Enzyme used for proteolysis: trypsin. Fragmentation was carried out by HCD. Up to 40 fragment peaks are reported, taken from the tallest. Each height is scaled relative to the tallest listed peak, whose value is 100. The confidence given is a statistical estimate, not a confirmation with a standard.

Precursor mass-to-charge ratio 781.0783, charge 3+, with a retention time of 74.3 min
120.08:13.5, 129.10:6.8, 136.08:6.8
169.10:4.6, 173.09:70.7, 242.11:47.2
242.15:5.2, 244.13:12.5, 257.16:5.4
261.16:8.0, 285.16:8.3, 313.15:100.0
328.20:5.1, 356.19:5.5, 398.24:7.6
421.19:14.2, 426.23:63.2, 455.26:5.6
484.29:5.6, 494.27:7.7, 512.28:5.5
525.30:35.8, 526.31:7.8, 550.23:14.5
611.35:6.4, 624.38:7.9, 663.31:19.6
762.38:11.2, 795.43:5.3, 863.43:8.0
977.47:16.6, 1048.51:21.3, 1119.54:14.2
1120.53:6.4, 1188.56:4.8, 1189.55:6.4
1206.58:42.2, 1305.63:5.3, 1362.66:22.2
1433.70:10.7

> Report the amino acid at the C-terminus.
That is lysine (K).

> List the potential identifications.
(ac)-AQAIVVGGGLAGVSAANTVLEC(cam)GGK
Confidence in the match: confident
Runners-up: none in contention

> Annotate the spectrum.
y3 +GGK 261.16; y4 +C(cam) 421.19; y5 +E 550.23; y6 +L 663.31; y7 +V 762.38; y8 +T 863.43; y9 +N 977.47; y10 +A 1048.51; y11 +A 1119.54; y12 +S 1206.58; y14 +GV 1362.66; y15 +A 1433.70; b2 +(ac)-AQ 242.11; b3 +A 313.15; b4 +I 426.23; b5 +V 525.30; b6 +V 624.38; b9 +GGG 795.43; y1-H2O 129.10; y3-NH3 244.13; y12-H2O 1188.56; y12-NH3 1189.55; a3 285.16; a4 398.24; int. GLA 242.15

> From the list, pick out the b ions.
b2, b3, b4, b5, b6 and b9.

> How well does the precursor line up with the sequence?
Using the theoretical m/z of 781.0775, one obtains an error of +1.0 ppm.

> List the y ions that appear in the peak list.
y3, y4, y5, y6, y7, y8, y9, y10, y11, y12, y14 and y15.